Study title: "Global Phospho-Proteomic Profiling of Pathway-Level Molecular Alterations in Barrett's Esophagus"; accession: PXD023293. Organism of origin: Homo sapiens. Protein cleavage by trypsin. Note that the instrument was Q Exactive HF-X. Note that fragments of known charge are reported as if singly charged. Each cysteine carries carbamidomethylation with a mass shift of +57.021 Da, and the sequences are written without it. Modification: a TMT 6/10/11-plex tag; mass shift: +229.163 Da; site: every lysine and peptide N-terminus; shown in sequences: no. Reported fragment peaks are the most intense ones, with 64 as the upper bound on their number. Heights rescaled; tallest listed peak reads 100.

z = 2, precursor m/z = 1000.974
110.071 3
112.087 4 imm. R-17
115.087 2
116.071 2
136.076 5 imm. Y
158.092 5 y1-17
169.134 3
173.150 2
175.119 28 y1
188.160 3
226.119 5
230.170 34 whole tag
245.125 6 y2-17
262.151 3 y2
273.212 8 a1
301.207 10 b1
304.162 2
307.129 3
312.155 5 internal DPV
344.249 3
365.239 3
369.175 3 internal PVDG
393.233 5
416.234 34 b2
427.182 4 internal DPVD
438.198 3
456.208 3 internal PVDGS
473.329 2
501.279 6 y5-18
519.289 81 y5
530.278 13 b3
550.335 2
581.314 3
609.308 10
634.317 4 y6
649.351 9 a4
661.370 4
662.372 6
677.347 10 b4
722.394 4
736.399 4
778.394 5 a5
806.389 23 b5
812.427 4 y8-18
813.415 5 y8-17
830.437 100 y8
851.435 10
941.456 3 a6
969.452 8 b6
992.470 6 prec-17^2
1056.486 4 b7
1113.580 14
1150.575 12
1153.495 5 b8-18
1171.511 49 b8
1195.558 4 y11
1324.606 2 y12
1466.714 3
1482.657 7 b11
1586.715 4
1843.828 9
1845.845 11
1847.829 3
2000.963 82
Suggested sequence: ADNFEYSDPVDGSISR
Reliability: 99%
Alternative assignments: none in contention
PTMs: only the fixed ones
Cleavages seen: 12 of 15
Species: Homo sapiens
Precursor neutral mass: 1999.933 Da